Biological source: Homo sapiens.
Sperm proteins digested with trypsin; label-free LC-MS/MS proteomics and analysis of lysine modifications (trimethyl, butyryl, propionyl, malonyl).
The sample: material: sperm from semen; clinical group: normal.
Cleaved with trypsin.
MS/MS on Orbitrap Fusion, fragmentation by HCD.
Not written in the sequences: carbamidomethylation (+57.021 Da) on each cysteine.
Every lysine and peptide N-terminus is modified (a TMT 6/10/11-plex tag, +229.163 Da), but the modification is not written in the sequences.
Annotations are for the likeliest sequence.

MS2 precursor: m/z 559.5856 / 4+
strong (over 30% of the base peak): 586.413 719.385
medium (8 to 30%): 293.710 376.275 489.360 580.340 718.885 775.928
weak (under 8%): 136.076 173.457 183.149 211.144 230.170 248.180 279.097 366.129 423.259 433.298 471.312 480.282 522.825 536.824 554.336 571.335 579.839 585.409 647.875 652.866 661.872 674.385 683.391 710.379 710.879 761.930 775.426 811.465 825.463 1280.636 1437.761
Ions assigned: 136.08 (Y immonium), 183.15 (internal PL-CO), 211.14 (internal PL), 230.17 (cleaved tag), 279.10 (internal YD), 293.71 (y3++), 366.13 (internal SYD), 376.28 (y1), 423.26 (b3++), 480.28 (b4++), 489.36 (y2), 536.82 (b5++), 571.34 (b6-H2O++), 580.34 (b6++), 586.41 (y3), 652.87 (b7-H2O++), 661.87 (b7++), 710.38 (b8-H2O++), 710.88 (b8-NH3++), 719.39 (b8++), 775.93 (b9++), 825.46 (b10++), 1437.76 (b8)
Peptide call: EKENLSYDLVPLK
Assignment confidence: confident
Competing matches: none close
Modifications: only the fixed ones
Theoretical neutral mass: 2234.3131 Da
Cleavages seen: 10 of 12
From protein: Heat shock protein 105 kDa (HSPH1, Q92598)
Position in protein: 83-95
Protein's organism: Homo sapiens
Neutral mass: 2234.313 Da
Residues the ladder does not order: E1-E3